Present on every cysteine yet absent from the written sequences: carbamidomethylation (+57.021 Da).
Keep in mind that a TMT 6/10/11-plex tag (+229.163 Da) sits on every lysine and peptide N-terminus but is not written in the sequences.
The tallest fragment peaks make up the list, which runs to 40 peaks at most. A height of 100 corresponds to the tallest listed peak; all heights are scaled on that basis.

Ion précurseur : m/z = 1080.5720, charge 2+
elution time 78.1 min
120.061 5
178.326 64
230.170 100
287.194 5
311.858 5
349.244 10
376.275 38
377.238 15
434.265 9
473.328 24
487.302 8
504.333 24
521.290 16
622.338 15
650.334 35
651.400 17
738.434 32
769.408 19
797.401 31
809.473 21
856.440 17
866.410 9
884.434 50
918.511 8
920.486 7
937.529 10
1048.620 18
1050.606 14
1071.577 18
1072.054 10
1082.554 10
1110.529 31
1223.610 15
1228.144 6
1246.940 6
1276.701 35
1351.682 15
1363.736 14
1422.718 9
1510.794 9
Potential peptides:
1. FGSEFSPELQASFQK: confident
PTMs: only the fixed ones
Chemical formula: C94[13C]8H152N20[15N]2O29
Theoretical neutral mass: 2159.1305 Da
Explained intensity: 79%
Bond coverage: 13 of 14
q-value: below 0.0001
Protein match: Hemoglobin fetal subunit beta (P02081)
Organism: Bos taurus
Order taken from the database: P7-E8
Labelled peaks:
230.170 → intact tag
349.244 → a1
376.275 → y1
377.238 → b1
434.265 → b2
487.302 → y2-NH3
504.333 → y2
521.290 → b3
622.338 → a4
650.334 → b4
651.400 → y3
738.434 → y4
769.408 → a5
797.401 → b5
809.473 → y5
856.440 → a6
884.434 → b6
937.529 → y6
1050.606 → y7
1071.577 → parent-H2O^2
1072.054 → parent-NH3^2
1110.529 → b8
1223.610 → b9
1276.701 → y9
1351.682 → b10
1363.736 → y10
1422.718 → b11
1510.794 → y11

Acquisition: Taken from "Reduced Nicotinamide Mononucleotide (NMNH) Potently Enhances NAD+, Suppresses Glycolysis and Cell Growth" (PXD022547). Organism(s): Homo sapiens. Peptides were produced with trypsin as the protease. Fragmentation by HCD; spectra measured on Orbitrap Fusion Lumos.